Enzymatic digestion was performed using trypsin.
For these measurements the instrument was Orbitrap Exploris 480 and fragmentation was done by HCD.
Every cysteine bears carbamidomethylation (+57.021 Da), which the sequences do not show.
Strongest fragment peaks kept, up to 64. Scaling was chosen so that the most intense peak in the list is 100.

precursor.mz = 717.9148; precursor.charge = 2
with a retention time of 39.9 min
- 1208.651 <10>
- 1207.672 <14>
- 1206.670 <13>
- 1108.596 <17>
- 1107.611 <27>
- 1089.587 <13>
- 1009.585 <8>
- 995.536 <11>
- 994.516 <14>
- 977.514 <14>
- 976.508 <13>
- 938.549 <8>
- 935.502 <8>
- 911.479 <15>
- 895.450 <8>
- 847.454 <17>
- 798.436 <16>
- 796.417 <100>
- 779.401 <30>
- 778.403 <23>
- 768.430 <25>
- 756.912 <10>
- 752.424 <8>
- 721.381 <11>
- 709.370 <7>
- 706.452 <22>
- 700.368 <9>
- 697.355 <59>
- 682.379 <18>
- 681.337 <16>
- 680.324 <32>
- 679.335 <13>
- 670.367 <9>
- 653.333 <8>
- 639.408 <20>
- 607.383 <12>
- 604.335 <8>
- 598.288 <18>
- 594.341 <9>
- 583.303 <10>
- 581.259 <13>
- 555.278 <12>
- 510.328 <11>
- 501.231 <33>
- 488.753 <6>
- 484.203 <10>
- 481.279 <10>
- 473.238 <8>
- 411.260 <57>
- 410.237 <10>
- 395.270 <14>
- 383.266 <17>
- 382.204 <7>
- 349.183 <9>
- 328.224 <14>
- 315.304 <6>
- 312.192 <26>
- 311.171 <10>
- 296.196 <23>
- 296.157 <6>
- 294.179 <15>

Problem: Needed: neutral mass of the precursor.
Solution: 1433.815 Da, found by subtracting 1.00728 from the m/z and multiplying the difference by 2.

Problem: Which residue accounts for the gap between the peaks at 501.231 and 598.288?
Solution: The match is proline (P): gap 97.057, residue mass 97.053.

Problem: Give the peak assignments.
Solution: 328.224 y3, 639.408 y6, 501.231 b5, 598.288 b6, 697.355 b7, 796.417 b8, 994.516 b10, 1107.611 b11, 1206.670 b12, 484.203 b5-NH3, 581.259 b6-NH3, 679.335 b7-H2O, 680.324 b7-NH3, 778.403 b8-H2O, 779.401 b8-NH3, 976.508 b10-H2O, 1089.587 b11-H2O, 473.238 a5, 768.430 a8, 294.179 int PTL-H2O, 296.196 int PVV, 311.171 int NPV, 312.192 int PTL, 410.237 int NPVV, 411.260 int VPTL, 607.383 int PVVPTL, 977.514 b10-H2O isotope, 1207.672 b12 isotope

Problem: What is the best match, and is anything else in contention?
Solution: VSEANPVVPTLVPL, almost certain

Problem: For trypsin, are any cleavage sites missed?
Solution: The peptide contains none.